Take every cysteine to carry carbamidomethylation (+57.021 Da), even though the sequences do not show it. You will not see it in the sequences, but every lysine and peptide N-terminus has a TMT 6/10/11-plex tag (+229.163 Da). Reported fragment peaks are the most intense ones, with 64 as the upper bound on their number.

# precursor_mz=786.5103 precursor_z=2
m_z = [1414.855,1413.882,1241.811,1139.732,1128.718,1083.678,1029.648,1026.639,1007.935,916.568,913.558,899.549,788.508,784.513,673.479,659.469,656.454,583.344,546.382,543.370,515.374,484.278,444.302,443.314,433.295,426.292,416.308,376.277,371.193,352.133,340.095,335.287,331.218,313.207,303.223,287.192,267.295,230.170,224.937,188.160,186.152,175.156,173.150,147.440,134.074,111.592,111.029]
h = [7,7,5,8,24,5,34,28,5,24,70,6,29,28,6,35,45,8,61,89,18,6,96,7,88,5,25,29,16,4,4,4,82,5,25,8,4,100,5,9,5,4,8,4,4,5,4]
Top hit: TIVLQEIIGK, probability 99%
Modifications: only the fixed ones
Precursor error: -0.2 ppm
Bonds covered: 9 of 9
Species: Homo sapiens
Neutral mass: 1571.006 Da
Order not shown by the fragments: none
Peak labels:
m/z 230.170: tag ion
m/z 303.223: a1+
m/z 331.218: b1+
m/z 371.193: internal LQE
m/z 376.277: y1+
m/z 416.308: a2+
m/z 426.292: b2-H2O+
m/z 433.295: y2+
m/z 444.302: b2+
m/z 484.278: internal LQEI
m/z 515.374: a3+
m/z 543.370: b3+
m/z 546.382: y3+
m/z 656.454: b4+
m/z 659.469: y4+
m/z 784.513: b5+
m/z 788.508: y5+
m/z 899.549: y6-NH3+
m/z 913.558: b6+
m/z 916.568: y6+
m/z 1026.639: b7+
m/z 1029.648: y7+
m/z 1128.718: y8+
m/z 1139.732: b8+
m/z 1241.811: y9+

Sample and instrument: Biological source: Homo sapiens. Digestion: trypsin.